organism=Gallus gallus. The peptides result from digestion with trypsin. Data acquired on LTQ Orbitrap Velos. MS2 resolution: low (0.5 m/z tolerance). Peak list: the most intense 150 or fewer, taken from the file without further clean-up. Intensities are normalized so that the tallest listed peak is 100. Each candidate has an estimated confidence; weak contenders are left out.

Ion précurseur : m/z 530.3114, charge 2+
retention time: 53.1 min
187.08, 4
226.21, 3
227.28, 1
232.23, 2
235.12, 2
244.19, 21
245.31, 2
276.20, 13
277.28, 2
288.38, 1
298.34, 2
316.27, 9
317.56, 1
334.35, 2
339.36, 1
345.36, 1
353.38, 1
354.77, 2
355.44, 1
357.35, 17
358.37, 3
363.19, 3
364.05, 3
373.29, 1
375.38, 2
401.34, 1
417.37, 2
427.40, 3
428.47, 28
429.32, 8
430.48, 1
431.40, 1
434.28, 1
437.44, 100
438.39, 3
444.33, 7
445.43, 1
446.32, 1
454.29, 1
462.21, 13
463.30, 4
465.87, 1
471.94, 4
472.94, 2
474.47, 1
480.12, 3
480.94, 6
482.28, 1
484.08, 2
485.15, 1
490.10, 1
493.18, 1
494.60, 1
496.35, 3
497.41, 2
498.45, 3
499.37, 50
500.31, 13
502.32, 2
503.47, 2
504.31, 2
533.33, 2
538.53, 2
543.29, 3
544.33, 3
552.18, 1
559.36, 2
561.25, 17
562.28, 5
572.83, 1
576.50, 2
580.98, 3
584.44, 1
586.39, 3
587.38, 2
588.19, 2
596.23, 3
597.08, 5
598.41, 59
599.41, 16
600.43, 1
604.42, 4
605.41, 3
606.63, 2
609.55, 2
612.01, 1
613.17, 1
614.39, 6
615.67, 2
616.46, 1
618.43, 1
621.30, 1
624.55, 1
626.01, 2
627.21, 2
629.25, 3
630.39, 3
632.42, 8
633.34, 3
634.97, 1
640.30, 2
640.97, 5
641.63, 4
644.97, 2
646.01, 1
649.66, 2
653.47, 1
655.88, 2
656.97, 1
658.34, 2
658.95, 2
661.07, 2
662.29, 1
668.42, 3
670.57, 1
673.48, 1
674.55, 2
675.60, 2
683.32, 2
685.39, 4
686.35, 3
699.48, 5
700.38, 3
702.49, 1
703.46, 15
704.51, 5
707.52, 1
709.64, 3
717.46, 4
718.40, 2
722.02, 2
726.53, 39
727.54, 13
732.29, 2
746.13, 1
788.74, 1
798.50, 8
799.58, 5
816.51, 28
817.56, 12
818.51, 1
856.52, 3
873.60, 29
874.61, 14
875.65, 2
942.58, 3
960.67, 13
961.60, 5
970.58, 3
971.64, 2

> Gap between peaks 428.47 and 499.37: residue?
gap=70.90; residue=alanine (A); residue mass=71.04

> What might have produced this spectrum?
VSFQVAALPK 99%

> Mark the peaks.
187.08: b(2)+, 226.21: y(2)-H2O+, 244.19: y(2)+, 316.27: b(3)-H2O+, 357.35: y(3)+, 358.37: y(3)+ M+1, 428.47: y(4)+, 429.32: y(4)+ M+1, 437.44: y(8)++, 444.33: b(4)-H2O+, 445.43: b(4)-H2O+ M+1, 462.21: b(4)+, 463.30: b(4)+ M+1, 499.37: y(5)+, 500.31: y(5)+ M+1, 543.29: b(5)-H2O+, 544.33: b(5)-NH3+, 561.25: b(5)+, 562.28: b(5)+ M+1, 598.41: y(6)+, 599.41: y(6)+ M+1, 604.42: a(6)+, 614.39: b(6)-H2O+, 632.42: b(6)+, 633.34: b(6)+ M+1, 685.39: b(7)-H2O+, 703.46: b(7)+, 704.51: b(7)+ M+1, 726.53: y(7)+, 727.54: y(7)+ M+1, 798.50: b(8)-H2O+, 816.51: b(8)+, 817.56: b(8)+ M+1, 856.52: y(8)-NH3+, 873.60: y(8)+, 874.61: y(8)+ M+1, 942.58: y(9)-H2O+, 960.67: y(9)+, 961.60: y(9)+ M+1

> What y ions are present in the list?
y2, y3, y4, y5, y6, y7, y8 and y9.

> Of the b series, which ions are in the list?
b2, b4, b5, b6, b7 and b8.

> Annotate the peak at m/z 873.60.
At m/z 873.60 the ion is y(8)+, which denotes the last 8 residues (FQVAALPK), charge 1+.

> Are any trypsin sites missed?
Missed cleavages: none.